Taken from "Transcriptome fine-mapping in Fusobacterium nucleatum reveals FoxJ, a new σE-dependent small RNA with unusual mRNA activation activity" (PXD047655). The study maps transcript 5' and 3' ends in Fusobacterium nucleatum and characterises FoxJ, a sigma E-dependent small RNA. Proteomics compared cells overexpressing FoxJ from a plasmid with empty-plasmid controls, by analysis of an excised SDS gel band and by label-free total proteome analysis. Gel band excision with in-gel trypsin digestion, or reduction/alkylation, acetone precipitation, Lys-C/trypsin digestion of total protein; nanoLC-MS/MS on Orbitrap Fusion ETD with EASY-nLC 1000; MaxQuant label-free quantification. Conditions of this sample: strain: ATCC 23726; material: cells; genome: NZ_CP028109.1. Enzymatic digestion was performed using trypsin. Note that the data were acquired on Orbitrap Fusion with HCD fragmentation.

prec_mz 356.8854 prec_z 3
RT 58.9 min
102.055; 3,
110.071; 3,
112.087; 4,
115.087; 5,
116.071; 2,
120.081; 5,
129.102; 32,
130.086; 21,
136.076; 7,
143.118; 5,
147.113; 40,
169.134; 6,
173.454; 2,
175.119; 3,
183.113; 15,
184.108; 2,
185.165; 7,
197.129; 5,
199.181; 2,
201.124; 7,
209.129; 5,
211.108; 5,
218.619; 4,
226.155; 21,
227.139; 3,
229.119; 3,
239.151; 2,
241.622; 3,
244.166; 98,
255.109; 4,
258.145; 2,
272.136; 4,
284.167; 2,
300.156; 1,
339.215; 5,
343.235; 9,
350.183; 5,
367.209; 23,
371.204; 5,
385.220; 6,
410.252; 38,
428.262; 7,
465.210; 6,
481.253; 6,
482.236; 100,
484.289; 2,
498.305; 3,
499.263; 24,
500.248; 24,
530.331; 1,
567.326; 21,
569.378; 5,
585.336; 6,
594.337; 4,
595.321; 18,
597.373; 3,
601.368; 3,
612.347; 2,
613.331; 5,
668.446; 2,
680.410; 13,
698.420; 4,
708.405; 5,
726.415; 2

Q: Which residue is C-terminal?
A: Lysine, symbol K.

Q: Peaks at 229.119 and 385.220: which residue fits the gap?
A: The match is arginine (R): gap 156.101, residue mass 156.101.

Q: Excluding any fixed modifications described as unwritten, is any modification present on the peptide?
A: None to report.

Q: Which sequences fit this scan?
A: EVRDILVPK
ID confidence: 0.99

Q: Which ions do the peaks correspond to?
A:
102.06,a1
112.09,immonium R-NH3
129.10,y1-H2O
130.09,y1-NH3
147.11,y1
169.13,internal VP-CO
184.11,b3-H2O²⁺
197.13,internal VP
201.12,a2
211.11,b2-H2O
226.16,y2-H2O
227.14,y2-NH3
229.12,b2
241.62,b4-H2O²⁺
244.17,y2
272.14,internal RD
343.24,y3
367.21,b3-H2O
371.20,internal VRD
385.22,b3
482.24,b4-H2O
484.29,internal VRDI
498.31,internal RDIL
500.25,b4
585.34,a5
595.32,b5-H2O
613.33,b5
698.42,a6
708.41,b6-H2O
726.42,b6

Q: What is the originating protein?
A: Pyruvate synthase (nifJ, D5RD18), residues 934 to 942.